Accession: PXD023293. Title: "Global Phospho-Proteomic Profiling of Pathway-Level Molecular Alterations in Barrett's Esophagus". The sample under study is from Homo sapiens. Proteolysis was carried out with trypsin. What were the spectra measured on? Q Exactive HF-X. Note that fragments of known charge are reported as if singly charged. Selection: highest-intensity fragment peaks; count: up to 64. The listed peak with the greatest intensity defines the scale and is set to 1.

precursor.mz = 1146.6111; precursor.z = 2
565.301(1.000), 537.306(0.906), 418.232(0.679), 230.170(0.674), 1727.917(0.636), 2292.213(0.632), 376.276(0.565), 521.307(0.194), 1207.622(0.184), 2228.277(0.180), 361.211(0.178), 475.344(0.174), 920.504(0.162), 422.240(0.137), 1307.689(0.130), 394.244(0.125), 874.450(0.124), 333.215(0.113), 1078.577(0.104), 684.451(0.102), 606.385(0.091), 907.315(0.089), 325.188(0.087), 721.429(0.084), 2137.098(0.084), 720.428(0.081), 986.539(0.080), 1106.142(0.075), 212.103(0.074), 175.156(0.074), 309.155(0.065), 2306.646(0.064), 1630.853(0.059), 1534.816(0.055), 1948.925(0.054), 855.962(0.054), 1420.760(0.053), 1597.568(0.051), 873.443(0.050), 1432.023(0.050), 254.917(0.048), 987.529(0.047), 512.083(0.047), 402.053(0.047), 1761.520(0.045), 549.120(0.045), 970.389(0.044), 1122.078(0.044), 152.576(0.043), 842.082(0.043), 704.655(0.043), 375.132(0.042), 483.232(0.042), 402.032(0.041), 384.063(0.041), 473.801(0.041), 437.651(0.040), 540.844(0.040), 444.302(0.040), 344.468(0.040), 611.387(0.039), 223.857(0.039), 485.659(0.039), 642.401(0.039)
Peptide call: [+229.1629]-MGFPPNIVESAAENMVK[+229.1629]
Estimated confidence: very strong, 99%
Elemental formula: C96[13C]8H168N22[15N]2O29S2
Calculated monoisotopic mass: 2291.2060 Da
Mass error: +0.7 ppm
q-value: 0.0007
From protein: Succinate--CoA ligase [ADP-forming] subunit beta, mitochondrial (SUCLA2, Q9P2R7)
Residues: 226-242
Protein's organism: Homo sapiens
Neutral mass: 2291.208 Da
Residues the ladder does not order: P5-N6, S10-A11, A12-E13
Peak identities:
212.103 internal PN
230.170 whole tag
309.155 internal PPN
325.188 internal PNI
333.215 a1
361.211 b1
375.132 internal ENM
376.276 y1
418.232 b2
422.240 internal PPNI
475.344 y2
521.307 internal PPNIV
537.306 a3
565.301 b3
606.385 y3
720.428 y4
873.443 b6
920.504 y6
986.539 b7
1078.577 y8
1207.622 y9
1630.853 y13
1727.917 y14
2292.213 precursor